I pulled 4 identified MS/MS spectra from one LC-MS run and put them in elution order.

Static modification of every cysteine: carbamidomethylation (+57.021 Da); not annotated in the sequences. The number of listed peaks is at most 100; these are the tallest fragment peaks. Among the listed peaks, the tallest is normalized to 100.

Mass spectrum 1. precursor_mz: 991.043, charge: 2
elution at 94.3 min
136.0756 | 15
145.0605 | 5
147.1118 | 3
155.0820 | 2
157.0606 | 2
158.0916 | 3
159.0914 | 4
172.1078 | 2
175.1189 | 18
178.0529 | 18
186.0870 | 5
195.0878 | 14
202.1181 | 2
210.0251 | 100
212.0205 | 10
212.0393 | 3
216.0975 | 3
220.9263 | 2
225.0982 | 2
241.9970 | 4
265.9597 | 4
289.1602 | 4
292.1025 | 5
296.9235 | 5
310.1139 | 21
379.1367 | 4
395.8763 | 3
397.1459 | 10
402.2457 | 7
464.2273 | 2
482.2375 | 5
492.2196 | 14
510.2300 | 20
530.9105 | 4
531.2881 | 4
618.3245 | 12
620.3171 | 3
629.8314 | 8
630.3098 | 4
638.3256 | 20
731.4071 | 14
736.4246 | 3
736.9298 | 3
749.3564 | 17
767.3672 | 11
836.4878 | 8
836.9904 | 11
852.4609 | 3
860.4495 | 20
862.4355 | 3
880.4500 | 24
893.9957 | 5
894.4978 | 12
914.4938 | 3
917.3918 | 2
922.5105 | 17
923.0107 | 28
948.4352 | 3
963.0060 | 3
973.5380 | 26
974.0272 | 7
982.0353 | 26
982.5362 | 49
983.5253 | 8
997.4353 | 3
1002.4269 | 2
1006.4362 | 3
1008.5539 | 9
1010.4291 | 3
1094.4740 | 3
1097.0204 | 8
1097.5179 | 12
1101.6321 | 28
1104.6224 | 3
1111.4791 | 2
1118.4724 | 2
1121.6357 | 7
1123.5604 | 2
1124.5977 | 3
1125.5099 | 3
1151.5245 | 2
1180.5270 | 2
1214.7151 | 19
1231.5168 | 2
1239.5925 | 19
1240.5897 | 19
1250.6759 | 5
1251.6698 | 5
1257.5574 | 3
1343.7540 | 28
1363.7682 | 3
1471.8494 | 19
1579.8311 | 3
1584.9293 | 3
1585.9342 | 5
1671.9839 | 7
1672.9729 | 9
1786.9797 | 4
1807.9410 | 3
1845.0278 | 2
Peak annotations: y1-NH3 = 158.09; y1 = 175.12; b2 = 195.09; y2 = 289.16; b3-H2O = 292.10; b3 = 310.11; b4-H2O = 379.14; b4 = 397.15; y3 = 402.25; a5 = 482.24; b5-H2O = 492.22; b5 = 510.23; y4 = 531.29; y5 = 618.32; b6-H2O = 620.32; b6 = 638.33; y6 = 731.41; y12++ = 736.42; y12++ 13C = 736.93; b7-H2O = 749.36; b7 = 767.37; y14++ = 836.49; y14++ 13C = 836.99; a8 = 852.46; y7 = 860.45; b8-H2O = 862.44; b8 = 880.45; y15++ = 894.00; y16++ = 922.51; y16++ 13C = 923.01; y8 = 973.54; precursor-H2O++ = 982.04; precursor-NH3++ = 982.54; b9 = 1008.55; y9 = 1101.63; b10-NH3 = 1104.62; b10 = 1121.64; y10 = 1214.72; b11 = 1250.68; b11 13C = 1251.67; y11 = 1343.75; b12 = 1363.77; y12 = 1471.85; b14 = 1579.83; y13 = 1584.93; y13 13C = 1585.93; y14 = 1671.98; y14 13C = 1672.97; y15 = 1786.98
Best match: HGDSLKEIKIEISELNR
Confidence: almost certain
Elemental formula: C85H145N25O29
Share of listed intensity explained: 63%

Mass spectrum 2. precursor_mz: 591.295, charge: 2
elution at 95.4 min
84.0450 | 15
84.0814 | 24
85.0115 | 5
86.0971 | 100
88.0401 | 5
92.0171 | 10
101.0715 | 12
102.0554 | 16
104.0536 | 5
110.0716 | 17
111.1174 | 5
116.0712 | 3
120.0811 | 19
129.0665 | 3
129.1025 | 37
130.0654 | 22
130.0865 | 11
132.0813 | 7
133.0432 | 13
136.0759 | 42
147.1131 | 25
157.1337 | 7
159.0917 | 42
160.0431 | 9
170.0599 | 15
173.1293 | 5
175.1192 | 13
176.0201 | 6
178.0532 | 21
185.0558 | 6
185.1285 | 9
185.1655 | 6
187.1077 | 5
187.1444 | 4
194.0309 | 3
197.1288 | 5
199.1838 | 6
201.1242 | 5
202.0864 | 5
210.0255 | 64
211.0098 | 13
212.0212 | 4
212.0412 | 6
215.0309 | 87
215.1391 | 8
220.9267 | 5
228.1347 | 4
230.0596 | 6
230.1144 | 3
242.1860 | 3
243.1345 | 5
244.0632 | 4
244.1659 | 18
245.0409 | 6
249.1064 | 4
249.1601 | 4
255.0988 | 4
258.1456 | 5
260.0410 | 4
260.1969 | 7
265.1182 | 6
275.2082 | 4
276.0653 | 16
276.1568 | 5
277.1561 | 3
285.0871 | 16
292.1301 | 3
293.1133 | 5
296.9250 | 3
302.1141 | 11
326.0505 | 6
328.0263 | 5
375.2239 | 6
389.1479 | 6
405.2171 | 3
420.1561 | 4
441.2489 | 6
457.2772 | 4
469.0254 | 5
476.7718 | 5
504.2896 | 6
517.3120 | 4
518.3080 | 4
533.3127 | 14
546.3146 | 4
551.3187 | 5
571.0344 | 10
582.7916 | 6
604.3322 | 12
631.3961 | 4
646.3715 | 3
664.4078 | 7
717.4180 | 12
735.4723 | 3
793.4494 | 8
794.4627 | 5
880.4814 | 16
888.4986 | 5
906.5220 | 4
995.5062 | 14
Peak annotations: immonium E-H2O = 84.05; immonium K-NH3 = 84.08; immonium L/I = 86.10; immonium D = 88.04; immonium Q = 101.07; immonium E = 102.06; y1-H2O = 129.10; y1-NH3 = 130.09; immonium Y = 136.08; y1 = 147.11; immonium W = 159.09; y2-H2O = 258.15; y2 = 276.16; b2 = 302.11; y3 = 375.22; y5 = 604.33; y6 = 717.42; y7 = 880.48; y8 = 995.51
Best match: WDYLTQVEK
Confidence: almost certain
Elemental formula: C55H80N12O17
Share of listed intensity explained: 37%

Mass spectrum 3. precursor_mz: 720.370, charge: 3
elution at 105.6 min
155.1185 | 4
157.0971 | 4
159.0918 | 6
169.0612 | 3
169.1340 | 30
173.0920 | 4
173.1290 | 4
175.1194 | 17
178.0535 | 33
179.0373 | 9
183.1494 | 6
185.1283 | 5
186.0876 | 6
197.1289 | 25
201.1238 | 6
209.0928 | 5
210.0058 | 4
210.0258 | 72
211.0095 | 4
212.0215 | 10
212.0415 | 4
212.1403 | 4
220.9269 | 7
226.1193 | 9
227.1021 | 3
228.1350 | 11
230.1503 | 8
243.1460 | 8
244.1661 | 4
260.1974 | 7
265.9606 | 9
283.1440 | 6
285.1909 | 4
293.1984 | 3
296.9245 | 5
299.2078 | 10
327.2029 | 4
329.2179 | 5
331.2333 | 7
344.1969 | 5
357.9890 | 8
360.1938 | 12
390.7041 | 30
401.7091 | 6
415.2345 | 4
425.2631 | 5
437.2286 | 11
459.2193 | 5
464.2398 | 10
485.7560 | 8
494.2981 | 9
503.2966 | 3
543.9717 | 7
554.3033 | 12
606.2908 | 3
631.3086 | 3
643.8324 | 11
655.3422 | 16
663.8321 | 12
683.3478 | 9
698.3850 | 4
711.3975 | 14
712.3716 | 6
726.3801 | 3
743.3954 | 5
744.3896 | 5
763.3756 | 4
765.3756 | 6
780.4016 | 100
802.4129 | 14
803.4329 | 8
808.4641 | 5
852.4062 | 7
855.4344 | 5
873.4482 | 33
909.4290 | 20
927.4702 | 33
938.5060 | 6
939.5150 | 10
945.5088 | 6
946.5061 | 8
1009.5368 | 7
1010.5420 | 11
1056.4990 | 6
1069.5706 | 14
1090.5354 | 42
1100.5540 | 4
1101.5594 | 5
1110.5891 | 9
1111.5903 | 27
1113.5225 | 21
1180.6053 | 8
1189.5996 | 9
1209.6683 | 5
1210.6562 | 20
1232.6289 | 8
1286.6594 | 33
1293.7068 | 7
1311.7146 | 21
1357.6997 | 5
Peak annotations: int. PV-CO = 169.13; y1 = 175.12; int. PV = 197.13; int. PE-H2O = 209.09; b2-NH3 = 226.12; int. PE = 227.10; b2 = 243.15; a3 = 344.20; int. PVY = 360.19; y6++ = 390.70; b7++ = 401.71; int. PVFA = 415.23; y3 = 425.26; b8++ = 437.23; b4 = 459.22; y7++ = 464.24; b9++ = 485.76; y4 = 554.30; int. PEELH = 606.29; y10++ = 643.83; b6 = 655.34; y5 = 683.35; y6-NH3 = 763.38; y6 = 780.40; b7 = 802.41; b8-H2O = 855.43; b8 = 873.45; y7 = 927.47; b10 = 1069.57; y8 = 1090.54; y9 = 1189.60; b11 = 1232.63; y10 = 1286.66; y11 = 1357.70
Best match: NKESPVFAPVYFPEELHR
Confidence: almost certain
Elemental formula: C101H147N25O28
Share of listed intensity explained: 48%
Probably mixed in: KTVTAMDVVYALK/2 at m/z 719.90, with b2 = 230.15; y2 = 260.20; b3 = 329.22; y3 = 331.23; y4 = 494.30; y8 = 938.51; b9 = 945.51; y9 = 1009.54; y10 = 1110.59

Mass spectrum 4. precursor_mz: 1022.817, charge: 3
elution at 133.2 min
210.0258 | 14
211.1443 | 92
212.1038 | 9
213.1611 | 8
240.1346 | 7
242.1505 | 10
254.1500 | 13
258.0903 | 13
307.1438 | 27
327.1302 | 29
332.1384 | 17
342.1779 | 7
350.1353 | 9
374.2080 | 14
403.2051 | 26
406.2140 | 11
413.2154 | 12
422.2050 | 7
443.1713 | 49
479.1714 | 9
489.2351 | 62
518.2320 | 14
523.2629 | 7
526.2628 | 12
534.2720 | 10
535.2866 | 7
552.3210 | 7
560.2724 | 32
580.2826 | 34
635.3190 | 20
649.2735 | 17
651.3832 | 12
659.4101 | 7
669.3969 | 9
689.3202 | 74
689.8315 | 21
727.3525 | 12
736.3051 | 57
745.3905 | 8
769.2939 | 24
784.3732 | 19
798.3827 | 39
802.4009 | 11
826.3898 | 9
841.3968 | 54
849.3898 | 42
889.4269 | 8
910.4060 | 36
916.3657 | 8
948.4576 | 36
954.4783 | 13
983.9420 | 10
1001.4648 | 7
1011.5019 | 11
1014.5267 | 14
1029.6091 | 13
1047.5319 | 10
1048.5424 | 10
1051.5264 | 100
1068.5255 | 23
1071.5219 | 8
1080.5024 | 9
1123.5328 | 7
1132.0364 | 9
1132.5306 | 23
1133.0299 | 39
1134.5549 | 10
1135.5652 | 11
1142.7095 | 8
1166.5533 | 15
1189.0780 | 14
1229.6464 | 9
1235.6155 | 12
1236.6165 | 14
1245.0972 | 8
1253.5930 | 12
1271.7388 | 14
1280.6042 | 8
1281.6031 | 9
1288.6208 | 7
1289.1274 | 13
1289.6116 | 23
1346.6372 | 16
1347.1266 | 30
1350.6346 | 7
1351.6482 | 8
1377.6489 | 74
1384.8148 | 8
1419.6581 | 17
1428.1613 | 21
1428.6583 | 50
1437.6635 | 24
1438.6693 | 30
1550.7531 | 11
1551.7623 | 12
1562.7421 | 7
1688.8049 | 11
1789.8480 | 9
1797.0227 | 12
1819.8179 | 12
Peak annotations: b3-H2O = 254.15; y2 = 307.14; int. PND = 327.13; y3 = 406.21; int. PCGQ = 443.17; y9++ = 526.26; y4 = 534.27; b6-H2O = 552.32; y5 = 635.32; b7-H2O = 651.38; b7 = 669.40; y12++ = 689.32; y6 = 798.38; y16++ = 910.41; y8 = 954.48; y17++ = 983.94; y9 = 1051.53; y10 = 1166.55; b12-H2O = 1229.65; y11 = 1280.60; y11 13C = 1281.60; y12 = 1377.65; y14 = 1562.74; y16 = 1819.82
Best match: GTLQGLVSWGTFPCGQPNDPGVYTQVCK
Confidence: almost certain
Elemental formula: C135H204N36O42S2
Share of listed intensity explained: 31%

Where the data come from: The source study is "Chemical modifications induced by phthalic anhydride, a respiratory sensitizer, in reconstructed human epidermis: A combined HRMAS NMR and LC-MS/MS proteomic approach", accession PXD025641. Sample species: Homo sapiens. Sample conditions: material: reconstructed human epidermis. Peptides were produced with trypsin as the protease. For these measurements the instrument was Q Exactive HF.